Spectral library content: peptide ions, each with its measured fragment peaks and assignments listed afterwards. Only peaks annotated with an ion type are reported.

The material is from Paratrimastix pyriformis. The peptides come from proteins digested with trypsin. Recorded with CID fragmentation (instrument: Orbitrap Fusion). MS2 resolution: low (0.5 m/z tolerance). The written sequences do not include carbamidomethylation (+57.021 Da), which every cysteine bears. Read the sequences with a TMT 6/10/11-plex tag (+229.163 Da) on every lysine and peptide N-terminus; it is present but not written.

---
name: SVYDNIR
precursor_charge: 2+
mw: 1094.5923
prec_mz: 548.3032
mz_array: [175.2, 288.3, 317.2, 385.3, 388.3, 402.3, 403.3, 416.3, 517.3, 539.3, 579.3, 680.3, 694.4, 779.4, 808.5, 893.5, 921.6]
intensity_array: [0.072, 0.023, 0.062, 0.070, 0.028, 0.845, 0.038, 0.095, 0.028, 0.238, 0.103, 0.068, 1.000, 0.067, 0.276, 0.046, 0.139]
assignment: ["y1", "y2", "b1", "y3-NH3", "a2", "y3", "y3+i", "b2", "y4", "prec-H2O²⁺", "b3", "y5", "b4", "y6", "b5", "a6", "b6"]
Probability correct: 99%